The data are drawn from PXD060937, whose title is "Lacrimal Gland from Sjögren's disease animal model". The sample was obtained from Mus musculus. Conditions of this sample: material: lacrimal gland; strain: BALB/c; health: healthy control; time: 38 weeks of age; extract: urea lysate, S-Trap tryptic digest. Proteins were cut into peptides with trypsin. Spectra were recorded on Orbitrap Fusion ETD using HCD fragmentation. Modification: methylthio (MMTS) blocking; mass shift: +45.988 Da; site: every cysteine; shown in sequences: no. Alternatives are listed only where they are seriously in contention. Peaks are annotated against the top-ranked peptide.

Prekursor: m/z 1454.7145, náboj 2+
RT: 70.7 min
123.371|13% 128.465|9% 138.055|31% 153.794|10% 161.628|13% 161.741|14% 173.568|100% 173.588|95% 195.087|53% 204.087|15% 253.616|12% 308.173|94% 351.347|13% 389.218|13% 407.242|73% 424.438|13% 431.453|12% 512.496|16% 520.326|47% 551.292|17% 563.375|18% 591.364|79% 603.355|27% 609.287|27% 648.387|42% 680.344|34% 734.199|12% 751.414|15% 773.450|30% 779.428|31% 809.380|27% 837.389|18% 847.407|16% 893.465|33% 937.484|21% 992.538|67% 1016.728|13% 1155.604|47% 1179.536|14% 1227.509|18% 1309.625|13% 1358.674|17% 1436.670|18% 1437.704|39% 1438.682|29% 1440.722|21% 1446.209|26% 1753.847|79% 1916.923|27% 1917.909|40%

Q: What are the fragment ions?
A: b2 = 195.087 | b3 = 308.173 | b4 = 407.242 | b5 = 520.326 | y4 = 551.292 | b6 = 591.364 | b7 = 648.387 | y5 = 680.344 | b8 = 779.428 | y6 = 809.380 | b9 = 893.465 | y7 = 937.484 | b10 = 992.538 | b11 = 1155.604 | b23-NH3^2 = 1309.625 | b24-H2O^2 = 1358.674 | y11 = 1440.722 | prec-NH3^2 = 1446.209 | y14 = 1753.847 | y15 = 1916.923

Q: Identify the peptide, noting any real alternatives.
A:
#1 GHIVLAGMNVYPSEFENIKEEYNVR: 99%